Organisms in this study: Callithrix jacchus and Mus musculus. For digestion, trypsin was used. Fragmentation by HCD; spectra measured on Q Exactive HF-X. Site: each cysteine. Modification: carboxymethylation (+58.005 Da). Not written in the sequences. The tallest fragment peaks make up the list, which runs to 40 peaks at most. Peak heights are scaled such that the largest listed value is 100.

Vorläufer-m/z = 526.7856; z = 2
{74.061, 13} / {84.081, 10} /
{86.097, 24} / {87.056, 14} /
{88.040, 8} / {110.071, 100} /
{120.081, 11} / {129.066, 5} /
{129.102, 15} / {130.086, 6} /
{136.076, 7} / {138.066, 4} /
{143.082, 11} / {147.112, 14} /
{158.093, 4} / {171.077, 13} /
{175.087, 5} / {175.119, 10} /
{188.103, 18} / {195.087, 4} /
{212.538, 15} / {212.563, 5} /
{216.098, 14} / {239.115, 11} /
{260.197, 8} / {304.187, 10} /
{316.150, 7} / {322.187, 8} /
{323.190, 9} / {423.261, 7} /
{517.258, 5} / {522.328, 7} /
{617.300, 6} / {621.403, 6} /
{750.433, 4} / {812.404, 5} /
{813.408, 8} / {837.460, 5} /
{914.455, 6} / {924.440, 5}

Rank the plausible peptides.
- NTSEVVYLK | firm, 99%

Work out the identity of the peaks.
m/z 74.061: Imm-T
m/z 84.081: Imm-K-NH3
m/z 86.097: Imm-L/I
m/z 87.056: a1
m/z 129.102: y1-H2O
m/z 130.086: y1-NH3
m/z 136.076: Imm-Y
m/z 147.112: y1
m/z 188.103: a2
m/z 216.098: b2
m/z 260.197: y2
m/z 316.150: internal-SEV
m/z 423.261: y3
m/z 522.328: y4
m/z 621.403: y5
m/z 750.433: y6
m/z 837.460: y7

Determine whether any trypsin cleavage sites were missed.
No missed sites.